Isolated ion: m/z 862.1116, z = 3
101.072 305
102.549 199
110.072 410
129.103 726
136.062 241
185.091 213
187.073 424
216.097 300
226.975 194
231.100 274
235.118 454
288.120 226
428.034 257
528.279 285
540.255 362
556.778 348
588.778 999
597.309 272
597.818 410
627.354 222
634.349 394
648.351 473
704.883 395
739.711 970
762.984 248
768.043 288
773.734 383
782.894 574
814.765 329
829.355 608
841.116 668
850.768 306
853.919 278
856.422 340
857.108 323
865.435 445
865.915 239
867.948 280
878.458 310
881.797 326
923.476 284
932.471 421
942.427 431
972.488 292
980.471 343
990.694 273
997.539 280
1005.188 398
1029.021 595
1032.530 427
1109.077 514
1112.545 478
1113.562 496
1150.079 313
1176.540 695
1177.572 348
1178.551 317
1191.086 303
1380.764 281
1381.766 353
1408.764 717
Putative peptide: GTQAAVLVDRFHIPHISTGDM[Oxidation]FR (fairly high)
Chemical formula: C114H178N34O33S
Calculated mass: 2583.3016 Da
Error: +4.4 ppm
Matched intensity: 36%
Backbone bonds with an ion: 9 of 22
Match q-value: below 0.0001
From protein: Adenylate kinase (adk, A0A8S0WEI5)
Location: 14-36
Taxon: Acididesulfobacillus acetoxydans
Neutral mass: 2583.313 Da
Annotation:
immonium Q: 101.072
immonium H: 110.072
y_3(2+): 235.118
b_6: 528.279
y_9(2+): 540.255
y_10-CH4SO(2+): 556.778
y_10(2+): 588.778
b_12(2+): 648.351
b_13(2+): 704.883
y_7: 829.355
p-NH3(3+): 856.422
y_14(2+): 865.435
y_8: 942.427
y_16(2+): 972.488
y_17(2+): 1029.021
y_10-CH4SO: 1112.545
y_10: 1176.540
b_13: 1408.764

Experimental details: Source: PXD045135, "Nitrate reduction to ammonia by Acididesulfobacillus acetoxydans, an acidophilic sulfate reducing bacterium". Material from Acididesulfobacillus acetoxydans was analysed. The sample: strain: DSM 29876; material: cells; medium: anoxic basal medium with glycerol and yeast extract; time: mid-exponential phase; treatment: sulfate as electron acceptor (20 mM sulfate). Proteins were digested with trypsin. Recorded with HCD fragmentation (instrument: Orbitrap Exploris 480).